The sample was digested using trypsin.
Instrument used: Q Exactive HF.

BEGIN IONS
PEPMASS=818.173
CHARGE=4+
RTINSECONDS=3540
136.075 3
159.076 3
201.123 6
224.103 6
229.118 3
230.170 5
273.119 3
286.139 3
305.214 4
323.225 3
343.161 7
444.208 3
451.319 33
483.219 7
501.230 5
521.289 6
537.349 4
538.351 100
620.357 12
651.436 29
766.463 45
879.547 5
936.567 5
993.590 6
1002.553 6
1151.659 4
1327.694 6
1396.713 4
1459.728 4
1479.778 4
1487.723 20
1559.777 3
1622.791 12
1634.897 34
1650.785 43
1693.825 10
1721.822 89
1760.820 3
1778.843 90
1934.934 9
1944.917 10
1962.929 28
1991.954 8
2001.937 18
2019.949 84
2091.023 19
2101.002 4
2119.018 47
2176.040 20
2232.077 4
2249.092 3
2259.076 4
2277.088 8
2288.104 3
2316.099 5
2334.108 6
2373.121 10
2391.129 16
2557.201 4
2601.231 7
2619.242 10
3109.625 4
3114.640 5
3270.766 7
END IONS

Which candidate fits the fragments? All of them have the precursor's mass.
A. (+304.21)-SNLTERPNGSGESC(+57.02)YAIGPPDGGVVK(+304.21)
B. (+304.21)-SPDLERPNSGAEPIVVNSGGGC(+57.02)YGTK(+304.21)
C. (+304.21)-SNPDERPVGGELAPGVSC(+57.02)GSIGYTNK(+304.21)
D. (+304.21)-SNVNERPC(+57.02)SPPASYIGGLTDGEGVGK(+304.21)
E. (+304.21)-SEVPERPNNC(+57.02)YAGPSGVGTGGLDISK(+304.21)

E ((+304.21)-SEVPERPNNC(+57.02)YAGPSGVGTGGLDISK(+304.21)). b and y ions matched to peaks: 1 for A, 2 for B, 1 for C, 2 for D and 24 for E.

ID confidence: secure
Assignments: imm Y at 136.08, int GT at 159.08, int IS at 201.12, int EV at 229.12, int GTGG at 273.12, int GLD at 286.14, cleaved tag at 305.21, int GGLD at 343.16, y1 at 451.32, b2 at 521.29, y2 at 538.35, b3 at 620.36, y3 at 651.44, y4 at 766.46, y5 at 879.55, y6 at 936.57, y7 at 993.59, b6 at 1002.55, y9 at 1151.66, b9 at 1327.69, a10 at 1459.73, b10 at 1487.72, a11 at 1622.79, b11 at 1650.79, a12 at 1693.83, b12 at 1721.82, b13-H2O at 1760.82, b13 at 1778.84, a15 at 1934.93, b15-H2O at 1944.92, b15 at 1962.93, a16 at 1991.95, b16-H2O at 2001.94, b16 at 2019.95, a17 at 2091.02, b17-H2O at 2101.00, b17 at 2119.02, b18 at 2176.04, a19 at 2249.09, b19-H2O at 2259.08, b19 at 2277.09, b20-H2O at 2316.10, b20 at 2334.11, b21-H2O at 2373.12, b21 at 2391.13, b23-H2O at 2601.23, b23 at 2619.24